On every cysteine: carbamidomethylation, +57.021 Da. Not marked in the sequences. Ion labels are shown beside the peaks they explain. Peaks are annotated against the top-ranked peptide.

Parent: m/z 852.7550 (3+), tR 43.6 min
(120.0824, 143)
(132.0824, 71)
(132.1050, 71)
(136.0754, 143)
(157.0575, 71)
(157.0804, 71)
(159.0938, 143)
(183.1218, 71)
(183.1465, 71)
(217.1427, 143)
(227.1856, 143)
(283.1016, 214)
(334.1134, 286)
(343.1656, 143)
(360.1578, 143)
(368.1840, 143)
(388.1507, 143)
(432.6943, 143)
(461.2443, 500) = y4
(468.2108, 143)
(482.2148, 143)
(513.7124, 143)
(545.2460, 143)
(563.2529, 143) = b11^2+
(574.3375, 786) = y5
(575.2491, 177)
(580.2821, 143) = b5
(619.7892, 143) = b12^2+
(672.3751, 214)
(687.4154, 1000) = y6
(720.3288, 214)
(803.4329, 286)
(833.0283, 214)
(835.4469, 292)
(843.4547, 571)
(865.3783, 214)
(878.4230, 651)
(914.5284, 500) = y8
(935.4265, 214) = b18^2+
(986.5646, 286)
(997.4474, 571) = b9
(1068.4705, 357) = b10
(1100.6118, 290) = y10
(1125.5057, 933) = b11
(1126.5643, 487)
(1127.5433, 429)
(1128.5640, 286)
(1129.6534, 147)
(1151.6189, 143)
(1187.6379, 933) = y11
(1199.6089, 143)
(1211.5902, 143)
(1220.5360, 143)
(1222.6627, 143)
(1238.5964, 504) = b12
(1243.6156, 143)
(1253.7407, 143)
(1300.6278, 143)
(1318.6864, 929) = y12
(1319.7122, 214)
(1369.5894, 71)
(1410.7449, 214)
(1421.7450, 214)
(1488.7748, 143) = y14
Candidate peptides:
1. IDDHVSCAVAGIMSDANILINTAR: 90%
Elemental formula: C106H178N32O37S2
Precursor error: -1.6 ppm
Bond coverage: 11 of 23
Precursor neutral mass: 2555.243 Da
Stretches of unproven order: I1-V5, S6-V9, D15-A16, N17-I18, N21-R24

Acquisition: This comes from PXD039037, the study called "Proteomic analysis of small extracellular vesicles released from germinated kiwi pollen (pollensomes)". Sample source (organism): Actinidia chinensis. Conditions of this sample: material: extracellular vesicles from pollen; treatment: germinated pollen; medium: germination medium (10% sucrose, boric acid, calcium nitrate). Protease for the digest: trypsin. The measurements were made on TripleTOF 6600.